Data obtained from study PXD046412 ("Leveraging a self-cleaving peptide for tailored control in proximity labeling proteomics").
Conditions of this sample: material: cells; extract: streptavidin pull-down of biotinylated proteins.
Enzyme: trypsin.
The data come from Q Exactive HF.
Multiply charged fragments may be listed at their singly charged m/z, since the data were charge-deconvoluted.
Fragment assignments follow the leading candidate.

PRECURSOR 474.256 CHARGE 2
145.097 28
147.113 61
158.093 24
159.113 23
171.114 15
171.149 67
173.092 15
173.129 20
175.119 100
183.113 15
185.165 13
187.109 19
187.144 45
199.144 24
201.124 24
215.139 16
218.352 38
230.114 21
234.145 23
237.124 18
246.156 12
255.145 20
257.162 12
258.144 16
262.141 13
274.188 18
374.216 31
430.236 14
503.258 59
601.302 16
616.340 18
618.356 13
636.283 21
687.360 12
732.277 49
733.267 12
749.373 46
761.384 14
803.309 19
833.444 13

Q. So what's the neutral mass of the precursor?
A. The value is 946.497 Da, the product of (m/z − 1.00728) and 2.

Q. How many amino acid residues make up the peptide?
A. 9 amino acid residues.

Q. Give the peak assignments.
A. 147.113 [y1], 234.145 [y2], 636.283 [y6], 749.373 [y7], 199.144 [b2], 171.149 [a2]

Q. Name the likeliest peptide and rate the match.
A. {"VVLSEADSK": 0.95}